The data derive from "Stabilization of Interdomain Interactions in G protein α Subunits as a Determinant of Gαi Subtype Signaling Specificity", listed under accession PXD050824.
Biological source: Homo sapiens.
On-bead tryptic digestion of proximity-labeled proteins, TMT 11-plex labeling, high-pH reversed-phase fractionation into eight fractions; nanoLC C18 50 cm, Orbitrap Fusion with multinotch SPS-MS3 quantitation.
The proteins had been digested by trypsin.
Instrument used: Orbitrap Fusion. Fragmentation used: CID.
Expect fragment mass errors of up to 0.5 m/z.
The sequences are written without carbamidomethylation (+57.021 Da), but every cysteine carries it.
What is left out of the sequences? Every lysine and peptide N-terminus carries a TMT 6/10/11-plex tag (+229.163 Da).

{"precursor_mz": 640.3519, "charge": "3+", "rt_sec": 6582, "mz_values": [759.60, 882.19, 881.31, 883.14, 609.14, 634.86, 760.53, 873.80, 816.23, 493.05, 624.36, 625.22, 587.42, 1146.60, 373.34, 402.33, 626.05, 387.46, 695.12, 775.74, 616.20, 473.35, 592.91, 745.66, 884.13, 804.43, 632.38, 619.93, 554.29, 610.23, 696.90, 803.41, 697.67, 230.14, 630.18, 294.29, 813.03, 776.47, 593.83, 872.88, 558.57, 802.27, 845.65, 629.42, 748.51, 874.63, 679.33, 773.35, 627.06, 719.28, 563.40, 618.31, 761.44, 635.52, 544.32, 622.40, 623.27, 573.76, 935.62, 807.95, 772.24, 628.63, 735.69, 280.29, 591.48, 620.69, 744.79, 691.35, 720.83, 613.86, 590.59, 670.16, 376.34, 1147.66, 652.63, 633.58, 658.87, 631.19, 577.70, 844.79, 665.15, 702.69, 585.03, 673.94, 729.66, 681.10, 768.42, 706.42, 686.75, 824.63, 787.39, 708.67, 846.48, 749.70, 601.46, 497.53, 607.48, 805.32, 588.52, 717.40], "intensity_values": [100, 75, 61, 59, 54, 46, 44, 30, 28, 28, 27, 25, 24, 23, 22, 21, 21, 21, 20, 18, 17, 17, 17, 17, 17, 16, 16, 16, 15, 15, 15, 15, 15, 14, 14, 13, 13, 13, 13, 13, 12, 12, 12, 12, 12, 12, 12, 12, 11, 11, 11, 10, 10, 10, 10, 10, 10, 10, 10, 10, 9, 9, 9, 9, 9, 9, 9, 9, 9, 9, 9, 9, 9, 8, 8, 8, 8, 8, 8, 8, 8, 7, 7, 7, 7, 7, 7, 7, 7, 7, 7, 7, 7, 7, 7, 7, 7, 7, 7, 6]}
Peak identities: 402.33 = y3 +INR, 804.43 = y6 +CIE, 935.62 = y7 +M, 1146.60 = y9 +PN, 573.76 = y9^2+, 587.42 = b1 +K, 294.29 = b1^2+, 387.46 = b2^2+ +W, 493.05 = b4^2+ +PN, 558.57 = b5^2+ +M, 695.12 = b7^2+ +CI, 759.60 = b8^2+ +E, 816.23 = b9^2+ +I, 787.39 = y6-NH3, 588.52 = b1 isotope, 805.32 = y6 isotope, 1147.66 = y9 isotope
Top hit: KWPNMCIEINR
Confidence: high, 99%
Alternatives: none
Modified residues: only the fixed ones; Calculated mass: 1918.0323 Da; Precursor error: +0.8 ppm; Intensity explained: 22%; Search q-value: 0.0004; Protein's organism: Homo sapiens; Residues the ladder does not order: P3-N4, C6-I7, N10-R11